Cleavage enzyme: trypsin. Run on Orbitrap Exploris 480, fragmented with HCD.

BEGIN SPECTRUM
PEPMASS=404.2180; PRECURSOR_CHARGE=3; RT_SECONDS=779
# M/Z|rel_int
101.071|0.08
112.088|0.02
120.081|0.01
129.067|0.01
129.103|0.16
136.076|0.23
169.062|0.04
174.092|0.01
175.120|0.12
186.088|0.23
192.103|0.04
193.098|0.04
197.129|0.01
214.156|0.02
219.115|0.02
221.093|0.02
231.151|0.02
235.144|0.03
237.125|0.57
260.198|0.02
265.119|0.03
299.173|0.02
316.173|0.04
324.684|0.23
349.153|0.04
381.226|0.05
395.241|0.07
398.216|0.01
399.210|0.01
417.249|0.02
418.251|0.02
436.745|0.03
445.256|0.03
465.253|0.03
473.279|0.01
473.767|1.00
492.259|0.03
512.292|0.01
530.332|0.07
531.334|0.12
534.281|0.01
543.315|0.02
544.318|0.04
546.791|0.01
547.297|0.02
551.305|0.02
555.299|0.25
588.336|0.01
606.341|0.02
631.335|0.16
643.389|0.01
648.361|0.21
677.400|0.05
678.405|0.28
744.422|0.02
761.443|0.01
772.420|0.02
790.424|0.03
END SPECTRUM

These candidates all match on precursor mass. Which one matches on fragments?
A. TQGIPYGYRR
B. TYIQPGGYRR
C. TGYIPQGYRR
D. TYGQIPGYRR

Option D: TYGQIPGYRR.

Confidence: 99%
Peak identities:
y8++	473.767
a2	237.125
y9++	555.299
int. GQ	186.088
imm Y	136.076
y5++	324.684
y5	648.361
y5-NH3	631.335
y1	175.120
imm Q	101.071
y6++	381.226
y5-NH3++	316.173
int. YG-CO	193.098
int. YGQ	349.153
y7++	445.256
b2	265.119
y8-NH3++	465.253
y7-NH3++	436.745
y6-NH3	744.422
imm R-NH3	112.088
y4	551.305
int. GQI	299.173
int. YG	221.093
y6	761.443
y4-NH3	534.281
y9-NH3++	546.791
prec-H2O+++	398.216